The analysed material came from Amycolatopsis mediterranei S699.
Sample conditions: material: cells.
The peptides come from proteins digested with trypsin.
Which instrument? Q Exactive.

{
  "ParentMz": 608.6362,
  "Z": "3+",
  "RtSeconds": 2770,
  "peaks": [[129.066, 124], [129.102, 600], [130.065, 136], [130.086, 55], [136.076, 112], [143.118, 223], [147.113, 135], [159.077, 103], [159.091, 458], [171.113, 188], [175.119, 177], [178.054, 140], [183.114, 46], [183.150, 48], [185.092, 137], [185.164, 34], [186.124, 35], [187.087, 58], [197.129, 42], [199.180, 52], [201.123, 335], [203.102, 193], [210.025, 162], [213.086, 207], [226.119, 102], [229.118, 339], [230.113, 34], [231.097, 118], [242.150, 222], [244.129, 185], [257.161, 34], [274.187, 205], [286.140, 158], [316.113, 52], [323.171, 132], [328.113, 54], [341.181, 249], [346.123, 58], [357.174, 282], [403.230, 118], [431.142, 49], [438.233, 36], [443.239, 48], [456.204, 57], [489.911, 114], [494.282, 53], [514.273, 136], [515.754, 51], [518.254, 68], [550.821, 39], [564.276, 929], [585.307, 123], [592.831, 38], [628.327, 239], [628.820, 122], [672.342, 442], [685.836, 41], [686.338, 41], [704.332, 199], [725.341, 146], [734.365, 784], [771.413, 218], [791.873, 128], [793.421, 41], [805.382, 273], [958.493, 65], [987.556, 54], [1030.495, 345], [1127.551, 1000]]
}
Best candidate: AGLDPDKPPQTWDEVR
Est. probability: 99%
Calculated monoisotopic mass: 1822.8850 Da | Precursor mass error: +1.0 ppm | Explained intensity: 67% | Cleavages seen: 13 of 15 | Protein match: Sugar ABC transporter periplasmic protein (RAM_35490, A0A9R0P3D5) | Species: Amycolatopsis mediterranei | Observed mass: 1822.887 Da
Peaks accounted for: b2 = 129.066, internal-GL-CO = 143.118, imm W = 159.091, internal-GL = 171.113, y1 = 175.119, internal-DP-CO = 185.092, internal-LD-CO = 201.123, internal-DP = 213.086, internal-PQ = 226.119, internal-LD = 229.118, internal-QT = 230.113, b3 = 242.150, internal-DK = 244.129, y2-NH3 = 257.161, y2 = 274.187, internal-GLD = 286.140, internal-PPQ = 323.171, internal-DPD = 328.113, internal-PDK = 341.181, b4 = 357.174, y3 = 403.230, internal-PDKP = 438.233, y8++ = 515.754, y4 = 518.254, y9++ = 564.276, y10++ = 628.327, y11++ = 685.836, y11++ iso1 = 686.338, y5 = 704.332, y12++ = 734.365, y13++ = 791.873, y6 = 805.382, y8 = 1030.495, y9 = 1127.551